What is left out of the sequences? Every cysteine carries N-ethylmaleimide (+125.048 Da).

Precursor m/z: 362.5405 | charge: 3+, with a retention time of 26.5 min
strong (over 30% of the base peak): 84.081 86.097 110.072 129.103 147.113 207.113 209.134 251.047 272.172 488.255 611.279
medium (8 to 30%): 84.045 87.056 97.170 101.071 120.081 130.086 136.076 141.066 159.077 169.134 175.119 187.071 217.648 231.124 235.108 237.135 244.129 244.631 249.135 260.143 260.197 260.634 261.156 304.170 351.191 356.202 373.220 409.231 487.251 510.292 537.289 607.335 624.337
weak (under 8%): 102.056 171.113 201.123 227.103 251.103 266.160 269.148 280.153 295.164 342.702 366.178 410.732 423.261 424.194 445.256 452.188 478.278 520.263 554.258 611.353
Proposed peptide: KHPVNSYLK, firm, 99%
Theoretical neutral mass: 1084.6029 Da | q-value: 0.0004 | Protein match: Large ribosomal subunit protein eL6 (RpL6, Q9V9W3) | Organism: Drosophila melanogaster | Observed mass: 1084.600 Da | Residues the ladder does not order: K1-H2, P3-V4
Fragment annotation: immonium K-NH3 (84.08) | immonium L/I (86.10) | immonium N (87.06) | immonium H (110.07) | y1-H2O+ (129.10) | y1-NH3+ (130.09) | immonium Y (136.08) | y1+ (147.11) | b2-NH3+ (249.14) | y2+ (260.20) | b2+ (266.16) | b5-NH3++ (280.15) | y7++ (410.73) | y3+ (423.26) | b4-NH3+ (445.26) | y4+ (510.29) | y5+ (624.34)

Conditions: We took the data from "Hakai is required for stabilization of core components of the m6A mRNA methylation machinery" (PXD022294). The sample derives from Drosophila melanogaster. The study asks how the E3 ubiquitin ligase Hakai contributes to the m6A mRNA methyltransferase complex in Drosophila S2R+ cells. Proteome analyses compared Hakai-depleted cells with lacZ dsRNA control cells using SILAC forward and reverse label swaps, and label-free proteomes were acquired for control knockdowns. Sample conditions: strain: S2R+; material: cells; genotype: control knockdown (lacZ dsRNA). Enzyme: trypsin. Instrument: Q Exactive Plus, HCD.